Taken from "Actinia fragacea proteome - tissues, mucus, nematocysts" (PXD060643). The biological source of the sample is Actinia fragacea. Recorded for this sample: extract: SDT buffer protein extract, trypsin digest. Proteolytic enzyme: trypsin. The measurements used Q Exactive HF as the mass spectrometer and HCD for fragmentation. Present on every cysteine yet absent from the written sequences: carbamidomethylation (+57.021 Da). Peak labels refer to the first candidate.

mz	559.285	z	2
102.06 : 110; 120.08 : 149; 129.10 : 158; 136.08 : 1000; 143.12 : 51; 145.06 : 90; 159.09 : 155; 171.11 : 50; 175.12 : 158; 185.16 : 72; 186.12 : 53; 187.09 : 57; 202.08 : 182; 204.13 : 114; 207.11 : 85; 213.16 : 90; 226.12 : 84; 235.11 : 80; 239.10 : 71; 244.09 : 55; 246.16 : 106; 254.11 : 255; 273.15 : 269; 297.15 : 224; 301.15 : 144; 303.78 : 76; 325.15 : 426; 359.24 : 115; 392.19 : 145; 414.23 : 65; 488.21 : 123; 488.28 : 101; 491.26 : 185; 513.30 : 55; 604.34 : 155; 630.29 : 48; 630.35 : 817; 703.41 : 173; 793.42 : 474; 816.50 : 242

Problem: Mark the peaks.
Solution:
immonium Y 136.08
y6 630.35
y7 793.42
b4 325.15
b3 254.11
a4 297.15
y1 175.12
b5 488.21
y3 359.24
immonium E 102.06
y2 246.16
y4 488.28
int. AY-CO 207.11
a3 226.12
int. AY 235.11

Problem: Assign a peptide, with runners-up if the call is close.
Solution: (pyro)-QAAAYAAELAR [99%]
Probable co-eluting peptide: SGGVLVIVGMGK [z=2] - b2 145.06, b3 202.08, y2 204.13, b4 301.15, y4 392.19, b5 414.23, y5 491.26, b6 513.30, y6 604.34, y7 703.41, y8 816.50